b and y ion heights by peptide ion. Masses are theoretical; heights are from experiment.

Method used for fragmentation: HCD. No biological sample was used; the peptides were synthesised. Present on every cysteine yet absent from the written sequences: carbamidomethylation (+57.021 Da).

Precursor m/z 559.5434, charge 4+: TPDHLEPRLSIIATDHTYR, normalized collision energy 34
175.119 23 y1
199.108 12 b2
288.648 57 y4^2+
314.135 10 b3
338.182 19 y2
346.162 14 y5^2+
347.164 1 b6^2+
396.685 19 y6^2+
432.204 13 y7^2+
439.230 59 y3
451.194 10 b4
488.746 8 y8^2+
514.951 100 y13^3+
515.619 19 b14^3+
530.283 16 b9^2+
545.288 3 y9^2+
557.965 8 y14^3+
564.278 10 b5
573.799 16 b10^2+
576.289 51 y4
588.804 3 y10^2+
595.660 17 y15^3+
599.648 2 b16^3+
630.341 23 b11^2+
633.330 2 b17^3+
641.346 40 y16^3+
645.346 2 y11^2+
679.689 20 y17^3+
686.883 12 b12^2+
691.316 21 y5
693.320 19 b6
712.039 7 y18^3+
722.401 8 b13^2+
723.397 2 y12^2+
771.923 21 y13^2+
772.925 6 b14^2+
792.363 19 y6
830.439 7 b15^2+
836.444 10 y14^2+
863.401 19 y7
892.986 17 y15^2+
961.516 2 y16^2+
976.485 5 y8
1259.674 1 b11

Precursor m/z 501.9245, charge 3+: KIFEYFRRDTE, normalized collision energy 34
148.060 2 y1
242.186 1 b2
493.738 12 y7^2+
520.236 2 y4
558.259 8 y8^2+
631.794 100 y9^2+
688.336 96 y10^2+

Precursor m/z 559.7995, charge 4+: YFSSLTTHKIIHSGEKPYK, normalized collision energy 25
147.113 1 y1
311.139 10 b2
473.243 2 y8^2+
546.970 3 y14^3+
584.665 2 y15^3+
586.327 2 y10^2+
613.676 6 y16^3+
642.686 100 y17^3+
643.007 89 b17^3+
650.375 1 y11^2+
691.709 25 y18^3+
718.904 1 y12^2+
721.388 1 y6
769.428 1 y13^2+
808.420 2 y7
819.952 3 y14^2+

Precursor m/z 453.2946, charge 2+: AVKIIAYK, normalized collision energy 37
147.113 89 y1
171.113 25 b2
299.208 11 b3
310.176 100 y2
368.242 21 y6^2+
381.213 95 y3
412.292 31 b4
417.776 3 y7^2+
494.297 89 y4
525.376 8 b5
596.413 7 b6
607.381 79 y5
735.476 59 y6
834.545 3 y7

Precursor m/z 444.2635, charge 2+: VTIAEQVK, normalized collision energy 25
147.113 3 y1
201.123 42 b2
246.181 2 y2
314.207 1 b3
344.205 14 y6^2+
374.240 3 y3
385.245 1 b4
394.729 5 y7^2+
503.282 12 y4
574.320 62 y5
687.404 100 y6
788.451 39 y7

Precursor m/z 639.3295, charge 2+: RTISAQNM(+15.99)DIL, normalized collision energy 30
132.102 11 y1
245.186 13 y2
258.156 9 b2
371.240 42 b3
386.209 12 b7^2+
458.272 22 b4
459.727 35 b8^2+
517.240 49 b9^2+
529.309 28 b5
573.782 7 b10^2+
621.291 3 y5
657.368 62 b6
771.411 28 b7
918.446 19 b8
1033.473 100 b9
1146.557 9 b10